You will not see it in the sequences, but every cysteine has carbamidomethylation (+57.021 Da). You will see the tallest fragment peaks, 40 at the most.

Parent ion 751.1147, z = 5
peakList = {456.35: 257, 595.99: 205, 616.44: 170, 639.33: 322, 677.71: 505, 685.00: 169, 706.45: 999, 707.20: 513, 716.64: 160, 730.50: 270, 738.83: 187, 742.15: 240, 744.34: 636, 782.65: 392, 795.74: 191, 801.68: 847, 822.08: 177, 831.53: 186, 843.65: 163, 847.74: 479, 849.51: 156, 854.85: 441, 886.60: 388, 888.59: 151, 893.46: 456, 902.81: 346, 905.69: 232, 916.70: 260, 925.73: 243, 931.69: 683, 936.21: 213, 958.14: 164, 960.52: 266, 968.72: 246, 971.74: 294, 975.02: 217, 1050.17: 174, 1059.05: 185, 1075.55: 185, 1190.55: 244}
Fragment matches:
706.45 → y17+++
801.68 → y20+++
931.69 → y23+++
744.34 → y18+++
677.71 → y16+++
893.46 → y22+++ or y14++
854.85 → y21+++
782.65 → y19+++
639.33 → y15+++
730.50 → b6
960.52 → b8
456.35 → b4
1190.55 → b10
595.99 → b10++
831.53 → b7
1059.05 → y17++
1075.55 → b9
616.44 → b5
958.14 → y15++
Top candidate: SRLVCNTEDDCGDLSDEAECENERPPPCRDR (0.90)
Mods: only the fixed ones; Elemental formula: C144H231N49O61S4; Monoisotopic mass: 3750.5363 Da; Precursor error: +0.2 ppm; Cleavages seen: 13 of 30; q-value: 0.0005; Source protein: Complement component C9 (C9, A0ABM5FU52); Position in protein: 132-162; Organism: Pogona vitticeps; Neutral mass: 3750.537 Da; Stretches of unproven order: S1-V4, E17-R31

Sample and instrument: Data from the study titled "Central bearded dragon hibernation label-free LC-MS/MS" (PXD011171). Organism of origin: Pogona vitticeps. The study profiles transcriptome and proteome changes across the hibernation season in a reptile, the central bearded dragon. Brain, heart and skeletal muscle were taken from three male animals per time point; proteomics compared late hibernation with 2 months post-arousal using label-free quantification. Proteins were subjected to digestion with trypsin. The peptides were measured on Orbitrap Fusion Lumos. Expect fragment mass errors of up to 0.5 m/z.